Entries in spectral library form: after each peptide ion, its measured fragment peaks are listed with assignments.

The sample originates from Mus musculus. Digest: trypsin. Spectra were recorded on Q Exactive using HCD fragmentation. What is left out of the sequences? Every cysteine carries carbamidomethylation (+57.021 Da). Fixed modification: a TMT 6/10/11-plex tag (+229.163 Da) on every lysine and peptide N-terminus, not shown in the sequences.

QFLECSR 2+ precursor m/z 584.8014
102.055 : 14 immonium E
110.071 : 41
112.087 : 17 immonium R-NH3
115.087 : 9
116.071 : 10
120.081 : 13 immonium F
133.043 : 34 immonium C(cam)
136.075 : 10
158.092 : 29 y1-NH3+
173.149 : 10
175.119 : 59 y1+
188.159 : 11
230.170 : 100 whole tag
245.124 : 19 y2-NH3+
248.180 : 32
262.150 : 11 y2+
330.233 : 25 a1+
358.228 : 55 b1+
376.275 : 13
405.154 : 17 y3-NH3+
422.180 : 31 y3+
477.301 : 11 a2+
505.296 : 52 b2+
507.802 : 14
551.223 : 9 y4+
552.802 : 10
575.795 : 10 precursor-H2O++
618.379 : 36 b3+
664.305 : 14 y5+
719.428 : 9 a4+
747.422 : 45 b4+
811.374 : 32 y6+
879.458 : 8 a5+
907.452 : 10 b5+
939.435 : 14
996.456 : 10
1010.470 : 28
1011.469 : 44
1013.480 : 43
1014.477 : 44
Confidence: 0.99

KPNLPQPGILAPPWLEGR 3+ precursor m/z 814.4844
110.071 : 30
115.086 : 19
120.081 : 23
155.081 : 44 int(PG)
159.091 : 14 immonium W
175.118 : 22 y1+
212.102 : 18 int(PN)
226.118 : 34 int(PQ)
230.170 : 92 whole tag
232.140 : 36 y2+
240.170 : 19
248.180 : 51
268.165 : 36 int(PGI)
294.217 : 14 b1++
376.275 : 15
385.767 : 17
399.764 : 59 b3++
427.728 : 14 y7++
442.309 : 100
456.306 : 71 b4++
504.832 : 15 b5++
513.346 : 18
554.864 : 36
568.862 : 64 b6++
569.363 : 70 b6++ isotope
587.426 : 65 b1+
645.899 : 27 b8++
646.400 : 37 b8++ isotope
702.942 : 16
757.397 : 19 y6+
798.522 : 22 b3+
837.424 : 19 y7-NH3+
854.449 : 58 y7+
883.610 : 21 a4+
911.605 : 24 b4+
925.486 : 24 y8+
1038.570 : 20 y9+
1039.573 : 24 y9+ isotope
1305.729 : 31 y12+
1306.731 : 56
Confidence: 0.99

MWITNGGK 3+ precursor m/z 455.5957
110.071 : 9
120.081 : 4
136.075 : 8
157.125 : 7
159.091 : 17 immonium W
172.071 : 5 int(NG)
175.119 : 5
187.086 : 5
198.127 : 12
210.127 : 5
216.098 : 4 int(TN)
230.170 : 74 whole tag
248.180 : 8
250.655 : 4
260.151 : 12
273.212 : 4
285.165 : 4
285.657 : 9
294.182 : 5
313.243 : 5
333.215 : 26 a1+
358.228 : 4
361.210 : 100 b1+
376.275 : 37 y1+
378.236 : 4
418.231 : 7
433.296 : 25 y2+
435.257 : 5
471.311 : 6
490.317 : 49 y3+
519.294 : 27 a2+
547.289 : 100 b2+
569.323 : 4
587.333 : 26 y4-NH3+
604.360 : 22 y4+
632.378 : 9 a3+
660.373 : 24 b3+
688.381 : 13 y5-NH3+
705.408 : 4 y5+
743.408 : 6 b4-H2O+
Confidence: 0.99

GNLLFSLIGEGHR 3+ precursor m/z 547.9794
110.071 : 18 immonium H
120.081 : 100 immonium F
136.075 : 5
158.092 : 7 y1-NH3+
167.092 : 4 int(GH-CO)
173.128 : 11 int(SL-CO)
175.118 : 40 y1+
195.087 : 8 int(GH)
199.180 : 5
201.123 : 5 int(SL)
217.096 : 9 int(FS-H2O)
230.169 : 8 whole tag
235.107 : 5 int(FS)
248.180 : 5
252.145 : 5
295.150 : 5 y2-NH3+
314.206 : 4 int(SLI)
330.180 : 5
352.171 : 7 y3-NH3+
353.156 : 6
369.198 : 25 y3+
373.238 : 5 a2+
381.150 : 5 int(GEGH)
401.233 : 43 b2+
486.322 : 32 a3+
496.299 : 4
496.800 : 8
498.240 : 6 y4+
514.317 : 100 b3+
538.235 : 7 y5-NH3+
555.262 : 59 y5+
599.406 : 9 a4+
627.401 : 66 b4+
668.345 : 35 y6+
774.469 : 18 b5+
781.429 : 10 y7+
843.490 : 22 b6-H2O+
861.500 : 18 b6+
868.461 : 17 y8+
1015.529 : 9 y9+
Confidence: 0.99

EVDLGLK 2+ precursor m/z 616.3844
102.055 : 18 immonium E
110.071 : 26
120.081 : 22
136.075 : 9
173.149 : 8
176.159 : 7
188.159 : 7
230.170 : 100 whole tag
248.180 : 26
257.170 : 23
292.689 : 6
331.217 : 13 a1+
343.253 : 7
359.212 : 29 b1+
367.228 : 13
375.210 : 7
376.275 : 64 y1+
458.280 : 9 b2+
480.312 : 8
487.307 : 7
489.359 : 8 y2+
513.334 : 19
546.380 : 16 y3+
573.307 : 43 b3+
584.371 : 12
602.344 : 12
655.407 : 12
659.464 : 24 y4+
686.390 : 9 b4+
743.412 : 14 b5+
749.412 : 11
774.490 : 10 y5+
856.495 : 7 b6+
873.559 : 8 y6+
878.455 : 8
1007.496 : 7
1073.636 : 8
1074.637 : 19
1076.648 : 12
1077.645 : 12
Confidence: 0.99